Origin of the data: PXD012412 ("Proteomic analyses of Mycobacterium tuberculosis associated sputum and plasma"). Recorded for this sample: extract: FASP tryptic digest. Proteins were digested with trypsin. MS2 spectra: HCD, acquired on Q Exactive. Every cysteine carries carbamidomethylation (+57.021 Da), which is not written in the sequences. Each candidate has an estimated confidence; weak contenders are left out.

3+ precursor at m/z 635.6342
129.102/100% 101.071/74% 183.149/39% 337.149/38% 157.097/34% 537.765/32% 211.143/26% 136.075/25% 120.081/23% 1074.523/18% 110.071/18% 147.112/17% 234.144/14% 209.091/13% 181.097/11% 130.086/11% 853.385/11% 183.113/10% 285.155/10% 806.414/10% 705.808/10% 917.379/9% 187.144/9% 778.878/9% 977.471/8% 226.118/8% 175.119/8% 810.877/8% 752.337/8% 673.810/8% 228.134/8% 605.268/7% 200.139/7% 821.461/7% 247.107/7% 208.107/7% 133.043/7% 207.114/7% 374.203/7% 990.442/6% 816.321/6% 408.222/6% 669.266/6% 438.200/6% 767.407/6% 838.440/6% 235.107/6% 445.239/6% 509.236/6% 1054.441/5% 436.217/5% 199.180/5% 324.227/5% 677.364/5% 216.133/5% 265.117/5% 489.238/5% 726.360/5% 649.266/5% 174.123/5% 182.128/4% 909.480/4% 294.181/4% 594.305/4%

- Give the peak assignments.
  147.112 (y(1)); 234.144 (y(2)); 438.200 (y(4)); 509.236 (y(5)); 669.266 (y(6)); 917.379 (y(8)); 1054.441 (y(9)); 649.266 (y(11)^2+); 705.808 (y(12)^2+); 810.877 (y(14)^2+); 157.097 (b(2)); 285.155 (b(3)); 130.086 (y(1)-17); 216.133 (y(2)-18); 374.203 (y(4)-64); 445.239 (y(5)-64); 605.268 (y(6)-64); 752.337 (y(7)-64); 853.385 (y(8)-64); 990.442 (y(9)-64); 673.810 (y(12)-64^2+); 778.878 (y(14)-64^2+); 129.102 (a(2)); 324.227 (PIL internal); 101.071 (imm Q); 110.071 (imm H); 120.081 (imm F); 133.043 (imm C(cam))

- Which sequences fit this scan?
  GVQPILNEHTFCAGM[Oxidation]SK, 99%